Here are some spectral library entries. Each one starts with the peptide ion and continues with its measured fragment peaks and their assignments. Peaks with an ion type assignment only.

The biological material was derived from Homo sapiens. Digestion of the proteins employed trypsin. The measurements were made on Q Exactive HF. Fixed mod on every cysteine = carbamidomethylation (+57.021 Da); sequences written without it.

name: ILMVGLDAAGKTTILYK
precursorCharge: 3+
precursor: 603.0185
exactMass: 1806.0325
mz_values: [104.053, 129.102, 130.086, 136.075, 143.117, 147.112, 159.075, 171.112, 187.071, 187.144, 199.180, 203.121, 215.138, 217.136, 227.175, 231.115, 245.129, 286.139, 288.137, 310.174, 423.255, 533.317, 647.367, 675.877, 725.422, 738.429, 790.941, 847.480, 923.554, 994.587, 1180.639]
intensity_values: [11, 26, 10, 12, 28, 29, 8, 10, 8, 9, 100, 56, 6, 11, 76, 11, 6, 9, 27, 26, 6, 12, 8, 28, 16, 9, 7, 7, 20, 12, 11]
annotation: ["imm. M", "y1-H2O", "y1-NH3", "imm. Y", "int. GL-CO", "y1", "int. DA-CO", "int. GL", "int. DA", "int. TI-CO", "a2", "int. MV-CO", "int. TI", "int. LM-CO", "b2", "int. MV", "int. LM", "int. GLD", "int. MVG", "y2", "y3", "y10++", "y12++", "y13++", "y14++", "y6", "y15++", "y16++", "y8", "y9", "y11"]
How sure: 99%